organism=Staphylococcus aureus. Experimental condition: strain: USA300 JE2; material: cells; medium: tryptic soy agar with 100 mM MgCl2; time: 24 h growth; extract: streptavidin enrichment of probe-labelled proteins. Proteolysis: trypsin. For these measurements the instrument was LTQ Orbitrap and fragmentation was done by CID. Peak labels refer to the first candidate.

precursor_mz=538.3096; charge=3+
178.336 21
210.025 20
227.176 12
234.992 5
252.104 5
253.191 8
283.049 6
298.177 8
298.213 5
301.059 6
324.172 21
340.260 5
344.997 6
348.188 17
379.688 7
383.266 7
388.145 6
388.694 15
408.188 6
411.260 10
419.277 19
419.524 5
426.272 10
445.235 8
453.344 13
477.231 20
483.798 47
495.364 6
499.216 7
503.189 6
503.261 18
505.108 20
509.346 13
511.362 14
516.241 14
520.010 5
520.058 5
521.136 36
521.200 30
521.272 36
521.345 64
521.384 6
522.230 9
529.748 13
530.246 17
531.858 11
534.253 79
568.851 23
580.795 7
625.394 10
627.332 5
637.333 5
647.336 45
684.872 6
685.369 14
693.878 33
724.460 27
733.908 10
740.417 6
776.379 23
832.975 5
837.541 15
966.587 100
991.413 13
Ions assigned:
y3 +NSK 348.188
y4 +E 477.231
y5 +G 534.253
y6 +L 647.336
y6++ 324.172
y7 +E 776.379
y7++ 388.694
y8++ +L 445.235
y11++ +GDV 580.795
y12++ +L 637.333
y13++ +I 693.878
b2 +IL 227.176
b3 +I 340.260
b4 +L 453.344
b6 +GD 625.394
b7 +V 724.460
b8 +L 837.541
b9 +E 966.587
y5-H2O 516.241
y7-H2O++ 379.688
y13-H2O++ 684.872
y13-NH3++ 685.369
int(GENS) 388.145
Proposed peptides:
#1 ILILGDVLELGENSK, 99%
PTMs: none
Chemical formula: C72H125N17O24
Theoretical neutral mass: 1611.9083 Da
Intensity explained: 47%
Bonds covered: 10 of 14
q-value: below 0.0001
Stretches of unproven order: G5-D6, N13-K15